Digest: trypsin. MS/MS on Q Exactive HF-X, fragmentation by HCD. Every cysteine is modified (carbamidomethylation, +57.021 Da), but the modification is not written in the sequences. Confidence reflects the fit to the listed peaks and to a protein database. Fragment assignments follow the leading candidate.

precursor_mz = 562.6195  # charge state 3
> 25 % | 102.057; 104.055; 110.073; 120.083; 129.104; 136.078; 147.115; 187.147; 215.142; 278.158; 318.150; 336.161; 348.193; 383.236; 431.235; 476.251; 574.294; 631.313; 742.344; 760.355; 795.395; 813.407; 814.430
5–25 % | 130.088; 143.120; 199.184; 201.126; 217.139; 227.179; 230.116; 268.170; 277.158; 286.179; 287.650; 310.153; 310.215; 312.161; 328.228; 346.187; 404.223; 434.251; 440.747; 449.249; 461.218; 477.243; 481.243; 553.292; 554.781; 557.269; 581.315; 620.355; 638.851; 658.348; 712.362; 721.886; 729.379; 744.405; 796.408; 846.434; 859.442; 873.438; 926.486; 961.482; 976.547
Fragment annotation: y7 = 631.313; y1-18 = 129.104; y8 = 760.355; y6 = 574.294; Imm-F = 120.083; y4 = 348.193; y1 = 147.115; Imm-M = 104.055; b7 = 813.407; b7-18 = 795.395; y8-18 = 742.344; Imm-E = 102.057; y1-17 = 130.088; y6^2 = 287.650; y5 = 477.243; b6 = 712.362; b5 = 581.315; y9 = 873.438; b4 = 434.251; y6-17 = 557.269; y5-18^2 = 230.116; b8 = 926.486
Candidate peptides: {"TKGFFMTLEGPEGSGK": "99%"}
PTMs: none
Molecular formula: C75H116N18O24S
Theoretical neutral mass: 1684.8131 Da
Mass error: +14.0 ppm
Intensity explained: 46%
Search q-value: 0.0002
Species: Brochothrix thermosphacta
Residues whose order the peaks leave open: T1-F4, G13-G15
Likely interfering peptide: RMLQEAVDGLIDNGR/3 at m/z 562.97, with y3 = 346.187; y4 = 461.218; b5 = 658.348; b6 = 729.379; y7 = 744.405; y8 = 859.442